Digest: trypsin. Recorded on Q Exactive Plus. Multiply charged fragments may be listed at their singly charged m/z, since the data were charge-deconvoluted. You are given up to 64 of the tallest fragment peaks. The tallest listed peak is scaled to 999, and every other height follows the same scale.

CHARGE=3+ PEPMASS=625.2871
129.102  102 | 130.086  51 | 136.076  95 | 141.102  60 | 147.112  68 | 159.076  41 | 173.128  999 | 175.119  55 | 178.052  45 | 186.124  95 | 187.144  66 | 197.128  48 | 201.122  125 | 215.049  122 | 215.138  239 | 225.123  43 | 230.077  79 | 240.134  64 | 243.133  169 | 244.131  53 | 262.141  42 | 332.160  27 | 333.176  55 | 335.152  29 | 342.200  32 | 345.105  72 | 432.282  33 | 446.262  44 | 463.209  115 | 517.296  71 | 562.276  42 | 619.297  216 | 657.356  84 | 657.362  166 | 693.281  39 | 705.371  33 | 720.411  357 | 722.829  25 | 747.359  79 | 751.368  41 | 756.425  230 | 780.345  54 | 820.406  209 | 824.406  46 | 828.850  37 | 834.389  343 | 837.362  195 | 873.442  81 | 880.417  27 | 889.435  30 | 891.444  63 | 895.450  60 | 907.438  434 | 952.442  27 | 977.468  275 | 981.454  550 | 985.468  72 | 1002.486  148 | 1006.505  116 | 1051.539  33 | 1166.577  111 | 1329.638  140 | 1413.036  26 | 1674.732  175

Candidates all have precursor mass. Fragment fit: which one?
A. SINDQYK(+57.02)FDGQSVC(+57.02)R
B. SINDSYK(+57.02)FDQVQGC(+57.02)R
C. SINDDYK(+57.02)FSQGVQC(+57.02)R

(C)

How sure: fairly high, 85%
Peak labels:
y1 175.12
y2 335.15
y3 463.21
y4 562.28
y5 619.30
y6 747.36
y7 834.39
y8 981.45
y9 1166.58
y10 1329.64
y11(2+) 722.83
y12(2+) 780.35
y13(2+) 837.36
b2 201.12
y13-NH3(2+) 828.85
a2 173.13
int ND 230.08
int NDD 345.11
immonium Y 136.08